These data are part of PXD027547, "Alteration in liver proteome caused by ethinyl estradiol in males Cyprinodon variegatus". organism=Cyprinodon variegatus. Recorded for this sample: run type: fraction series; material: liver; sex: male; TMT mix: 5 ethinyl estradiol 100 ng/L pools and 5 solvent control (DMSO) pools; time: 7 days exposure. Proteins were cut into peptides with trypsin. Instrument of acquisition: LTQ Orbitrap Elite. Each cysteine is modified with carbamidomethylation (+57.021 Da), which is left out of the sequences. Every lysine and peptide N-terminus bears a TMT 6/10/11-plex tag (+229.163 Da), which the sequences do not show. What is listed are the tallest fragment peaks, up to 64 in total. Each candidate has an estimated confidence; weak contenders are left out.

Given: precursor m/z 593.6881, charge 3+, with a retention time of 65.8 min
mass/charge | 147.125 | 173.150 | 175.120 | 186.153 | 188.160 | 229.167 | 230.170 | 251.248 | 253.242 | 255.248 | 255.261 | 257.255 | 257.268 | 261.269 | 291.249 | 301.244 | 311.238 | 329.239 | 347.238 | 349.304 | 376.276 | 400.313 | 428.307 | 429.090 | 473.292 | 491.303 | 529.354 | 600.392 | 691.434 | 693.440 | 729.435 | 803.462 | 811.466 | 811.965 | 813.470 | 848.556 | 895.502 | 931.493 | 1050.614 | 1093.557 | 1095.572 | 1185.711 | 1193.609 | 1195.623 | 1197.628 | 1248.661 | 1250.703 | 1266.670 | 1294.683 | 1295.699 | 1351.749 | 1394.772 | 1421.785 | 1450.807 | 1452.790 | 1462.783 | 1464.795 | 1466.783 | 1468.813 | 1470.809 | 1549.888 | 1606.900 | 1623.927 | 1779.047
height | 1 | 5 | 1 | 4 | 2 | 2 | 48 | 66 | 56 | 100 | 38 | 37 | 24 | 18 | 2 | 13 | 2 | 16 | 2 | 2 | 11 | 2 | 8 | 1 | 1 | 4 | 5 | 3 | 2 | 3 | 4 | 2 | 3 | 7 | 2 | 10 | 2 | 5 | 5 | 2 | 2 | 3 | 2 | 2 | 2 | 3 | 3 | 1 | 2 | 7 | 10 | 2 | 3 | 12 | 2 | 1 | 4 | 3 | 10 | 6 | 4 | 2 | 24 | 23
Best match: VVTAESDKDK
Confidence: 0.99
Also possible: none close
Elemental formula: C69[13C]12H138N15[15N]3O25; Mass error: +1.7 ppm; Share of listed intensity explained: 28%; Backbone bonds with an ion: 8 of 9; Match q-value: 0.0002; Precursor neutral mass: 1778.042 Da; Order taken from the database: S6-D7
Fragment assignments: 376.276 is y(1); 491.303 is y(2); 848.556 is y(3); 1050.614 is y(5); 1250.703 is y(7); 1351.749 is y(8); 1450.807 is y(9); 329.239 is b(1); 428.307 is b(2); 529.354 is b(3); 600.392 is b(4); 729.435 is b(5); 931.493 is b(7); 473.292 is y(2)-H2O; 301.244 is a(1); 400.313 is a(2); 1779.047 is p; 230.170 is intact tag